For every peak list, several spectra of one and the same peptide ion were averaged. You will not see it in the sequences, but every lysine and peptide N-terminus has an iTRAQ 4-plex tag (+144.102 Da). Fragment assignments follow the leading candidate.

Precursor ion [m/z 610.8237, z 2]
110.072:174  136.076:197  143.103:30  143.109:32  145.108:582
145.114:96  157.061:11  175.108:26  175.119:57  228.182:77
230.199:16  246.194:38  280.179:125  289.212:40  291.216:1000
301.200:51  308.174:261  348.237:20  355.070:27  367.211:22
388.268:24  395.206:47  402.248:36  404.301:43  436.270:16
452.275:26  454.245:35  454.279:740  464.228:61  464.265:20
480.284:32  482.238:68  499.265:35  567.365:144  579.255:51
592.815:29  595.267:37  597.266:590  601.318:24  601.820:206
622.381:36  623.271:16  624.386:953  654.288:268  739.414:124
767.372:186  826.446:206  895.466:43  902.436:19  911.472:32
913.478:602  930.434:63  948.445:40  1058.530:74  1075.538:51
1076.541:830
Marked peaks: y1 +K (291.216) | y2 +Y (454.279) | y3 +L (567.365) | y4 +G (624.386) | y5 +D (739.414) | y6 +S (826.446) | y7 +S (913.478) | b1 +Y (308.174) | b2 +S (395.206) | b3 +S (482.238) | b4 +D (597.266) | b5 +G (654.288) | b6 +L (767.372) | b7 +Y (930.434) | y2-H2O (436.270) | y7-H2O (895.466) | b3-H2O (464.228) | b4-H2O (579.255) | a1 (280.179) | a2 (367.211) | a3 (454.245) | a7 (902.436) | p-H2O++ (601.820) | Y immonium (136.076) | tag ion (145.108)
Proposed peptide: YSSDGLYK (99%)
PTMs: only the fixed ones
Elemental formula: C50[13C]6H85N11[15N]2O17
Theoretical neutral mass: 1219.6328 Da
Explained intensity: 76%
Backbone bonds with an ion: 7 of 7
Source protein: Merozoite surface protein P92 (PF92, Q8ID66)
Protein positions: 392-399
Protein's organism: Plasmodium falciparum
Order not fixed by the main ion series: none

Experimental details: The sample was sourced from Plasmodium falciparum. Fragmented by HCD.